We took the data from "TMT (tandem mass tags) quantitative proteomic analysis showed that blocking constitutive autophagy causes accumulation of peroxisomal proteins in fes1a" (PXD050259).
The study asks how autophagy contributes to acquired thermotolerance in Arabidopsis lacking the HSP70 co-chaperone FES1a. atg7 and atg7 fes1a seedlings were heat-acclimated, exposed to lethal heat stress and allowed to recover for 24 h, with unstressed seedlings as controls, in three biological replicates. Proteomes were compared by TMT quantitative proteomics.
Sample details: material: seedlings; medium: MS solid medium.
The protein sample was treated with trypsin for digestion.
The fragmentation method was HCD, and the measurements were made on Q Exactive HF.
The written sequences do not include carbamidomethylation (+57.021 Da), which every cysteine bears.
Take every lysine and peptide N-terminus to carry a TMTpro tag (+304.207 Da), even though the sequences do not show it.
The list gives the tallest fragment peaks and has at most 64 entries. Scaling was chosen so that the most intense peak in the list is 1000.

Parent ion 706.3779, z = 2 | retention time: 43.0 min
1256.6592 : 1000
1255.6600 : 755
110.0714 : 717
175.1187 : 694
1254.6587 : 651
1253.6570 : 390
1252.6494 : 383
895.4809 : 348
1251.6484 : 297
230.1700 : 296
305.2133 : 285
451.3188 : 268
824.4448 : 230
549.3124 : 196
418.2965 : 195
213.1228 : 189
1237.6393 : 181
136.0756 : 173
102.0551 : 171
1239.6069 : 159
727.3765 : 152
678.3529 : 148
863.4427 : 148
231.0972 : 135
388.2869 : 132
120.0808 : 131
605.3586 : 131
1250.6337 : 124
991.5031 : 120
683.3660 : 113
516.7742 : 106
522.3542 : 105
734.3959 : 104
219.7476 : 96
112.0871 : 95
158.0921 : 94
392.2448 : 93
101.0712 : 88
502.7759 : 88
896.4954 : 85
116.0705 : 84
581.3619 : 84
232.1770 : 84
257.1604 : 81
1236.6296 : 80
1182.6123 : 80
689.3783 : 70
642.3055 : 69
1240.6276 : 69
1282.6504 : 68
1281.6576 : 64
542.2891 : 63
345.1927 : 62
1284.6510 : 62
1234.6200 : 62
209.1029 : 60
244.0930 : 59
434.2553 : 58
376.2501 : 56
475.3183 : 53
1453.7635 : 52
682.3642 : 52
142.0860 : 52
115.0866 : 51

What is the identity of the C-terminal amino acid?
That is arginine (R).

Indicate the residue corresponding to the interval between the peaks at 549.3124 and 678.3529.
Difference 129.0405, in line with glutamate (E) (residue mass 129.0426).

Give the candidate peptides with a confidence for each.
{"SVNEEQFVR": "99%"}

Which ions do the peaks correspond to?
ion	m/z
y1	175.12
tag ion	305.21
y4	549.31
b8	1237.64
imm(E)	102.06
y5	678.35
b5	863.44
imm(F)	120.08
b3	605.36
b6	991.50
b4	734.40
imm(R-NH3)	112.09
y1-NH3	158.09
b1	392.24
imm(Q)	101.07
y2-NH3	257.16

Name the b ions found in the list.
b1, b3, b4, b5, b6 and b8.

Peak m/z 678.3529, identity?
m/z 678.3529 is identified as y5, representing the last 5 residues (EQFVR), charge 1+.